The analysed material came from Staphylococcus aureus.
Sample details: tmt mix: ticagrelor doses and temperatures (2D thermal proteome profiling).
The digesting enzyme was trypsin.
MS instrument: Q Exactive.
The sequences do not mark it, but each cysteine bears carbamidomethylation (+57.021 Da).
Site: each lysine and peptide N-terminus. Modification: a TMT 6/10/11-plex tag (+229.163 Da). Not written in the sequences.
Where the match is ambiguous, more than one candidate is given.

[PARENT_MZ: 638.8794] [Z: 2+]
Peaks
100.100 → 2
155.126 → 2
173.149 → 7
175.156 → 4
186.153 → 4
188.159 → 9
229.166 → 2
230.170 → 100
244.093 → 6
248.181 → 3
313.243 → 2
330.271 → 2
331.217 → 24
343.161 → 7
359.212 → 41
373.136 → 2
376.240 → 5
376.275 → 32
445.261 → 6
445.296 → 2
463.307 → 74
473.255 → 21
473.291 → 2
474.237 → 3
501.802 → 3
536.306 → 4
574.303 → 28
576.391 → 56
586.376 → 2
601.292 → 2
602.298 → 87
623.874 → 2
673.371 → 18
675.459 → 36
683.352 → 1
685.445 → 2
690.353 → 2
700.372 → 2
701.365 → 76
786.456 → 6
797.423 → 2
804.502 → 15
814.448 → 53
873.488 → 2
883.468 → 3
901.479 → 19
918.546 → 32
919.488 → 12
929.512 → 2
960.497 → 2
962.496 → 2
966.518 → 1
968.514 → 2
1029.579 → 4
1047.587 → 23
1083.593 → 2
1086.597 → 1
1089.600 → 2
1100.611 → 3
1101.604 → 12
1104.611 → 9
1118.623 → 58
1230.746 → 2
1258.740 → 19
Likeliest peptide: ENEVISK
Match probability: 0.99
Modifications: only the fixed ones
Chemical formula: C50[13C]8H99N11[15N]2O18
Share of listed intensity explained: 77%
Cleavages seen: 6 of 6
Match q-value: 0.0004
Species: Staphylococcus aureus
Precursor neutral mass: 1275.744 Da
Fragment matches: 376.275 y1 | 463.307 y2 | 576.391 y3 | 675.459 y4 | 804.502 y5 | 918.546 y6 | 359.212 b1 | 473.255 b2 | 602.298 b3 | 701.365 b4 | 814.448 b5 | 901.479 b6 | 445.296 y2-H2O | 683.352 b4-H2O | 797.423 b5-NH3 | 883.468 b6-H2O | 331.217 a1 | 445.261 a2 | 574.303 a3 | 673.371 a4 | 786.456 a5 | 873.488 a6 | 244.093 internal NE | 343.161 internal NEV | 230.170 intact tag